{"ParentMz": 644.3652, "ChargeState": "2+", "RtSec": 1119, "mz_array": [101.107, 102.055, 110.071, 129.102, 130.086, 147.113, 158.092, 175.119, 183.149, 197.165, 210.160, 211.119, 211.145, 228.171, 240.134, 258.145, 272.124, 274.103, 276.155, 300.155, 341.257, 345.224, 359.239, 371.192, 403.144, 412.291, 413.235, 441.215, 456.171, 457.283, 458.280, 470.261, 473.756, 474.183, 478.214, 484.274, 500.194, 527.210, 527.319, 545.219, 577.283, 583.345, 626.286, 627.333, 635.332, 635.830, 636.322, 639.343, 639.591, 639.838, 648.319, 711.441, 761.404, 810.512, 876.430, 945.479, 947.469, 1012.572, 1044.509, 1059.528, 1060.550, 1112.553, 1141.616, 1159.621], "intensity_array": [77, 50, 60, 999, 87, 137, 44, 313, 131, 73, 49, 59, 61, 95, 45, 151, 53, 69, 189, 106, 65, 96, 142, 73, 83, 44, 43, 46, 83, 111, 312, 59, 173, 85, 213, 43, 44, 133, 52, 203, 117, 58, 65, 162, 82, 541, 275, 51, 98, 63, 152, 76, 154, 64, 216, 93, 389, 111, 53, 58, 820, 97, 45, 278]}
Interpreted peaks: 147.11 [y1]; 276.16 [y2]; 478.21 [y4]; 577.28 [y5]; 648.32 [y6]; 761.40 [y7]; 876.43 [y8]; 947.47 [y9]; 1060.55 [y10]; 1159.62 [y11]; 228.17 [b2]; 341.26 [b3]; 412.29 [b4]; 527.32 [b5]; 711.44 [b7]; 810.51 [b8]; 1012.57 [b10]; 1141.62 [b11]; 129.10 [y1-H2O]; 130.09 [y1-NH3]; 258.15 [y2-H2O]; 210.16 [b2-H2O]; 211.15 [b2-NH3]; 101.11 [a1]; 300.16 [internal LAD]; 371.19 [internal ADLA]; 102.06 [immonium E]
Best match: KVLADLAVSDEK
P(correct): 0.99
Mods: none
Chemical formula: C56H98N14O20
Monoisotopic mass: 1286.7082 Da
Intensity explained: 54%
Protein match: Large ribosomal subunit protein bL20 (rplT, B2ULJ1)
Position in protein: 93-104
Precursor neutral mass: 1286.716 Da

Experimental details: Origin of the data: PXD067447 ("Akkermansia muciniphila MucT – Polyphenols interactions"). The sample derives from Akkermansia muciniphila ATCC BAA-835. Conditions of this sample: strain: MucT (ATCC BAA-835); material: cells; medium: basal medium; treatment: vehicle control; time: 21 h. Digestion of the proteins employed trypsin. The instrument in this experiment was Orbitrap Exploris 480; ions were fragmented by HCD.